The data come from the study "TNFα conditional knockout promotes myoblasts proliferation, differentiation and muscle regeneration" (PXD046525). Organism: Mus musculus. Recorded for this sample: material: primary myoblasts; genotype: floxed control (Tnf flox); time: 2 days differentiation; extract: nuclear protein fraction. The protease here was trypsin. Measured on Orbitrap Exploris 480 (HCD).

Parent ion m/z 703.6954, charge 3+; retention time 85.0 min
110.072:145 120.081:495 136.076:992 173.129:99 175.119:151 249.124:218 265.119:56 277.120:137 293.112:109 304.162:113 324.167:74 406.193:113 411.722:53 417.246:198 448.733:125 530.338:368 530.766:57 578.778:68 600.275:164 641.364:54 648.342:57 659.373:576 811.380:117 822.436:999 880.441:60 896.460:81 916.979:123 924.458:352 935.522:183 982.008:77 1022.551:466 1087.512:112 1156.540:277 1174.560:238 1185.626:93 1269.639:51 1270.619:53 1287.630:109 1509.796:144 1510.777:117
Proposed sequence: FESVHPNIYSIYELLER
Conf.: high, 99%
Chemical formula: C98H145N23O29
Explained intensity: 93%
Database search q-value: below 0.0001
Protein's organism: Mus musculus
Residues the ladder does not order: F1-E2, S3-H5, P6-N7
Matched peaks:
110.072 145 imm(H)
120.081 495 imm(F)
136.076 992 imm(Y)
173.129 99 unknown
175.119 151 y(1)
249.124 218 a(2)
265.119 56 internal YE-CO
277.120 137 b(2)
293.112 109 internal YE
304.162 113 y(2)
324.167 74 internal SVH
406.193 113 b(7)²⁺
411.722 53 y(6)²⁺
417.246 198 y(3)
448.733 125 unknown
530.338 368 y(4)
530.766 57 unknown
578.778 68 b(10)-H2O²⁺
600.275 164 b(5)
641.364 54 y(5)-H2O
648.342 57 unknown
659.373 576 y(5)
811.380 117 b(7)
822.436 999 y(6)
880.441 60 unknown
896.460 81 a(8)
916.979 123 y(15)²⁺
924.458 352 b(8)
935.522 183 y(7)
982.008 77 unknown
1022.551 466 y(8)
1087.512 112 b(9)
1156.540 277 b(10)-H2O
1174.560 238 b(10)
1185.626 93 y(9)
1269.639 51 b(11)-H2O
1270.619 53 b(11)-NH3
1287.630 109 b(11)
1509.796 144 y(12)
1510.777 117 unknown